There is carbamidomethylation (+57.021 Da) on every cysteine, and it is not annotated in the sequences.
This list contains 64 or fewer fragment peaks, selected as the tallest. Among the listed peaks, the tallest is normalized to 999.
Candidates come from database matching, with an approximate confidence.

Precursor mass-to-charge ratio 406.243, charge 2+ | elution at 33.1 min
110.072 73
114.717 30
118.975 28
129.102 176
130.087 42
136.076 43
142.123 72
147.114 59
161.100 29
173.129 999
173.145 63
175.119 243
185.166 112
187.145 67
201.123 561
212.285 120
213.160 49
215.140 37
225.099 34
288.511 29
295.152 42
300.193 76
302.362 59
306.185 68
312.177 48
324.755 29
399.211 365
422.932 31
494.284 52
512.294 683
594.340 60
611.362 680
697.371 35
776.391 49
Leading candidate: SLVLSHR
Confidence: very strong, 99%
Modifications: none
Elemental formula: C35H62N12O10
Intensity explained: 81%
From protein: Small ribosomal subunit protein mS29 (RSM23, Q01163)
Protein's organism: Saccharomyces cerevisiae
Stretches of unproven order: S1-L2
Explained peaks: 175.119 (y1), 312.177 (y2), 399.211 (y3), 512.294 (y4), 611.362 (y5), 306.185 (y5++), 201.123 (b2), 300.193 (b3), 295.152 (y2-NH3), 494.284 (y4-H2O), 594.340 (y5-NH3), 173.129 (a2), 185.166 (internal-LV-CO), 213.160 (internal-LV), 225.099 (internal-SH), 110.072 (immonium H)

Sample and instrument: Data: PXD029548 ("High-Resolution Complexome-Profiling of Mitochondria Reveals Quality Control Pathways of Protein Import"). The biological source of the sample is Saccharomyces cerevisiae. The sample: material: isolated mitochondria; extract: digitonin-solubilised protein complexes, blue native gel slice; fraction: gel slice 113. Proteolysis: trypsin. MS instrument: Orbitrap Exploris 480.